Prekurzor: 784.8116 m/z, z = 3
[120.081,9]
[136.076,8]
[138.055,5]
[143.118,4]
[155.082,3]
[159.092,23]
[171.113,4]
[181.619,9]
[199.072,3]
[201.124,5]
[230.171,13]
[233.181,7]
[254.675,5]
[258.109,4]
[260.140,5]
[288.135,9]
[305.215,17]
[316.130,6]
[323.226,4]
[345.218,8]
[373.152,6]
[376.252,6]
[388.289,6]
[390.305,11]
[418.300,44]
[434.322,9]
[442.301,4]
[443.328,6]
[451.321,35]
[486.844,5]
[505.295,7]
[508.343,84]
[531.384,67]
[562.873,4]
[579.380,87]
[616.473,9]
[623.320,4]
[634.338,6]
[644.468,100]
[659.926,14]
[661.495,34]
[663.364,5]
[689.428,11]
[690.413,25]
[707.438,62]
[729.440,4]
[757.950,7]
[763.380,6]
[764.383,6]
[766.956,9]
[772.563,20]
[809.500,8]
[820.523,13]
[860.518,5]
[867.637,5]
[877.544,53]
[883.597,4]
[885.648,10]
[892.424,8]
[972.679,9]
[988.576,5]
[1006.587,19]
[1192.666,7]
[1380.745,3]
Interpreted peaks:
y3	579.380
y2	508.343
y4	707.438
y6	877.544
y1	451.321
y4-NH3	690.413
Imm-W	159.092
b4	772.563
y7	1006.587
intact tag	305.215
y5	820.523
y4-H2O	689.428
b5	885.648
b11 2+	766.956
int. TW	288.135
b5-H2O 2+	434.322
b6	972.679
y8	1192.666
b11-H2O 2+	757.950
int. WE	316.130
int. WEG	373.152
b5 2+	443.328
int. TW-CO	260.140
int. LS	201.124
y6-NH3	860.518
b5-H2O	867.637
y2 2+	254.675
y7-H2O	988.576
b6 2+	486.844
int. GI	171.113
b10-H2O 2+	729.440
int. GI-CO	143.118
y10	1380.745
Shortlist: {"ILIK[TMTpro]LSSTWEGIQAGK[TMTpro]": "99%"}
Modifications: a TMTpro tag on K4 and a TMTpro tag on K16
Precursor error: +2.4 ppm
Backbone bonds with an ion: 11 of 15
Protein match: Transaldolase (Taldo1, Q93092)
Species: Mus musculus
Order not fixed by the main ion series: I1-K4, S7-T8

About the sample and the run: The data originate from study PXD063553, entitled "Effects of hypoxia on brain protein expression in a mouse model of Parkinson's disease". Sample source (organism): Mus musculus. Sample conditions: strain: C57BL/6J; material: substantia nigra; extract: phosphopeptide enrichment (Fe-NTA); method: TMTpro multiplex, Orbitrap LC-MS/MS; mixed conditions: alpha-synuclein monomer or preformed fibril injection, normoxia (21% oxygen) or hypoxia (11% oxygen). Proteins were proteolysed with trypsin. The fragments were produced by HCD.